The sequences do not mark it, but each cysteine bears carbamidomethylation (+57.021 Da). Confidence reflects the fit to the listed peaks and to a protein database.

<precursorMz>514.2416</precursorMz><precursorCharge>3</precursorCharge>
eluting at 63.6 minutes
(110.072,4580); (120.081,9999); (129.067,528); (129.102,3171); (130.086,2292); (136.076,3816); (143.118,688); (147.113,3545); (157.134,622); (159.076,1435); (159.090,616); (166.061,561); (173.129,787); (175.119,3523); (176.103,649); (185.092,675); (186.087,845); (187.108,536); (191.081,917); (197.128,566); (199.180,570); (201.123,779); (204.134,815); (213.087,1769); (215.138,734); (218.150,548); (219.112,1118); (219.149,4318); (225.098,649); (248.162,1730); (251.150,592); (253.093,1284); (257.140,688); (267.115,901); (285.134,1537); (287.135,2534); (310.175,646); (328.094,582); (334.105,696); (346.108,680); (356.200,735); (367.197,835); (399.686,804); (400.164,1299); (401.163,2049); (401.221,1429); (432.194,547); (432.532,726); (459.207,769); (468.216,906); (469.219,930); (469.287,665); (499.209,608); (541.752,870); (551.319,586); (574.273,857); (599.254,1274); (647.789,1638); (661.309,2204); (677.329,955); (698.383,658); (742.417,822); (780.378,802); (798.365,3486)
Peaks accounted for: 175.119 -> y1, 219.112 -> y3^2, 574.273 -> y4, 661.309 -> y5, 798.365 -> y6, 399.686 -> y6^2, 468.216 -> y7^2, 541.752 -> y8^2, 647.789 -> y10^2, 432.194 -> y10^3, 459.207 -> y7-H2O^2, 219.149 -> a2, 185.092 -> int(PD-CO), 213.087 -> int(PD), 225.098 -> int(HS), 257.140 -> int(FH-CO), 285.134 -> int(FH), 400.164 -> int(DFH), 110.072 -> Imm-H, 120.081 -> Imm-F, 432.532 -> y10^3+i
Candidate peptides:
* VFPDFHHSHFDR	high, 99%
Modified residues: none; Intensity explained: 48%; Bonds covered: 8 of 11; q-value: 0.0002; Protein match: Piezo-type mechanosensitive ion channel component 1 (pezo-1, A0A061ACU2); Position in protein: 972-983; Measured neutral mass: 1539.703 Da

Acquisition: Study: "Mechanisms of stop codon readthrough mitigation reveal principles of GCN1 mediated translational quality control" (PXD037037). Species listed for the study: Caenorhabditis elegans and Homo sapiens. Cleavage enzyme: trypsin. The fragmentation method was HCD, and the measurements were made on Q Exactive HF.